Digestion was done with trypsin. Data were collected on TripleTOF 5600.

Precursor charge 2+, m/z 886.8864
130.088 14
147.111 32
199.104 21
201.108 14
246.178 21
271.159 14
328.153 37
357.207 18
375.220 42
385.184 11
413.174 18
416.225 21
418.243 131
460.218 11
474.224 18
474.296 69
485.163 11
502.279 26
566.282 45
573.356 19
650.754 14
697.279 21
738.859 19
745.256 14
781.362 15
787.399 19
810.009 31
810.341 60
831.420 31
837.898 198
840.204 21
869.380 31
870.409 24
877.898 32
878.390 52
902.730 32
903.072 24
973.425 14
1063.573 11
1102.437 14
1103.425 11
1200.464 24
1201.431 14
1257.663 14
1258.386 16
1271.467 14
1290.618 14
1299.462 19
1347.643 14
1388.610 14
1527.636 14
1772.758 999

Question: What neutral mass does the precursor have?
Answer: First m/z − 1.00728, then × 2: 1771.758 Da.

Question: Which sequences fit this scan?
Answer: TPEGGAS[+79.9663]DEEFVVEVK [99%]

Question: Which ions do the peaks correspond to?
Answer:
mz,ion
837.898,precursor-H3PO4++
474.296,y4
375.220,y3
328.153,b3
147.111,y1
199.104,b2
246.178,y2
697.279,b8-H3PO4
573.356,y5
1299.462,b12
357.207,y3-H2O
130.088,y1-NH3
1102.437,b11-H3PO4
1271.467,a12
1290.618,y12-H3PO4
1347.643,y13-H3PO4

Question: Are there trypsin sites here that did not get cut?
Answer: No missed cleavages.

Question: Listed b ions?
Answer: b2, b3 and b12.